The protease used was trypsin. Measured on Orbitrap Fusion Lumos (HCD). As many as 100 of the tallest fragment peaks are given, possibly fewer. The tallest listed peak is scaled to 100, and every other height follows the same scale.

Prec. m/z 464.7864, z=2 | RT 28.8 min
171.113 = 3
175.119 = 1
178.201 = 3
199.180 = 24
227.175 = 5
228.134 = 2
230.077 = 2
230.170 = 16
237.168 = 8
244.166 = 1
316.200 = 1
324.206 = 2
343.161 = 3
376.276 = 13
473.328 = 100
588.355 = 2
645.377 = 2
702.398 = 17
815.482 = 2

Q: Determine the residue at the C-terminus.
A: That is lysine (K).

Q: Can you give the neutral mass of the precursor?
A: 927.558 Da [(m/z − 1.00728) × 2].

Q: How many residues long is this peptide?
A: A total of 7 residues.

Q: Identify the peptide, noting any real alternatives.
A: ILGGDPK(tmt) (confident, 99%)

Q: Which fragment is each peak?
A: int(LG) (171.113); a2 (199.180); b2 (227.175); int(LGG) (228.134); int(GGD) (230.077); cleaved tag (230.170); int(LGGD) (343.161); y1 (376.276); y2 (473.328); y3 (588.355); y4 (645.377); y5 (702.398); y6 (815.482)

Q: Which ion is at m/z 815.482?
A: The identity of the m/z 815.482 peak is y6: the last 6 residues (LGGDPK), charge 1+.

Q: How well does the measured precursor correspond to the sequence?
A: The theoretical m/z is 464.7869, which gives an error of -1.0 ppm.

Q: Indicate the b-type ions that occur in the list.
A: b2.